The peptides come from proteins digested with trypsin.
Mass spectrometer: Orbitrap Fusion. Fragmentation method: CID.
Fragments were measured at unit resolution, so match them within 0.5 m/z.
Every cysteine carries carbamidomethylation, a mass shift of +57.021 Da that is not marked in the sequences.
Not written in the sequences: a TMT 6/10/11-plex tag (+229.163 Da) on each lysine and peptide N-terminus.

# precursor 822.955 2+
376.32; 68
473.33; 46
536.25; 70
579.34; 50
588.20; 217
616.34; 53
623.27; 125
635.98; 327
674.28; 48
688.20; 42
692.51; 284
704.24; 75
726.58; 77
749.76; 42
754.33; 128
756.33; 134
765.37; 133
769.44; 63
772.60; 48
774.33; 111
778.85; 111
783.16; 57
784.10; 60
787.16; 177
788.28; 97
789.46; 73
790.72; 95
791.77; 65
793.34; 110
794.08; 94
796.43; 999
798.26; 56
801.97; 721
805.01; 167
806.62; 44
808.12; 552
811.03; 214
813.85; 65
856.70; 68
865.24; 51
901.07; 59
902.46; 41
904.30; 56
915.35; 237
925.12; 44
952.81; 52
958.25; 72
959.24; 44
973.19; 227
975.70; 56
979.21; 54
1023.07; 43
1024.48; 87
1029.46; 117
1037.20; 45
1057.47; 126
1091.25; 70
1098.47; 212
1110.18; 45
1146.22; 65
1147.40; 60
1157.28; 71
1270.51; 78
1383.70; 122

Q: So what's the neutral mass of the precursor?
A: From (m/z − 1.00728) × 2 we get 1643.895 Da.

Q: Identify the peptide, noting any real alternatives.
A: TGSLPASSVQLLQD
Estimated confidence: 0.99

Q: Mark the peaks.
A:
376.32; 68 [?]
473.33; 46 [?]
536.25; 70 [?]
579.34; 50 [?]
588.20; 217 [b4]
616.34; 53 [y5]
623.27; 125 [?]
635.98; 327 [?]
674.28; 48 [?]
688.20; 42 [?]
692.51; 284 [?]
704.24; 75 [?]
726.58; 77 [?]
749.76; 42 [?]
754.33; 128 [?]
756.33; 134 [b6]
765.37; 133 [?]
769.44; 63 [?]
772.60; 48 [?]
774.33; 111 [?]
778.85; 111 [?]
783.16; 57 [?]
784.10; 60 [?]
787.16; 177 [?]
788.28; 97 [?]
789.46; 73 [?]
790.72; 95 [?]
791.77; 65 [?]
793.34; 110 [?]
794.08; 94 [?]
796.43; 999 [?]
798.26; 56 [?]
801.97; 721 [?]
805.01; 167 [?]
806.62; 44 [?]
808.12; 552 [?]
811.03; 214 [?]
813.85; 65 [parent-H2O++]
856.70; 68 [?]
865.24; 51 [?]
901.07; 59 [?]
902.46; 41 [a8]
904.30; 56 [?]
915.35; 237 [?]
925.12; 44 [?]
952.81; 52 [?]
958.25; 72 [?]
959.24; 44 [?]
973.19; 227 [?]
975.70; 56 [?]
979.21; 54 [?]
1023.07; 43 [?]
1024.48; 87 [?]
1029.46; 117 [b9]
1037.20; 45 [?]
1057.47; 126 [y10]
1091.25; 70 [?]
1098.47; 212 [?]
1110.18; 45 [?]
1146.22; 65 [?]
1147.40; 60 [?]
1157.28; 71 [?]
1270.51; 78 [b11]
1383.70; 122 [b12]

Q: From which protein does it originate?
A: Arf-GAP with SH3 domain, ANK repeat and PH domain-containing protein 3 (ASAP3, Q8TDY4), residues 890 to 903.

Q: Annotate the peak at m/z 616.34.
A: The ion observed at m/z 616.34 is y5. It represents the last 5 residues (QLLQD), charge 1+.

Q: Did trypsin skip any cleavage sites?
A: No missed sites.

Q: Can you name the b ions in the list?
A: b4, b6, b9, b11 and b12.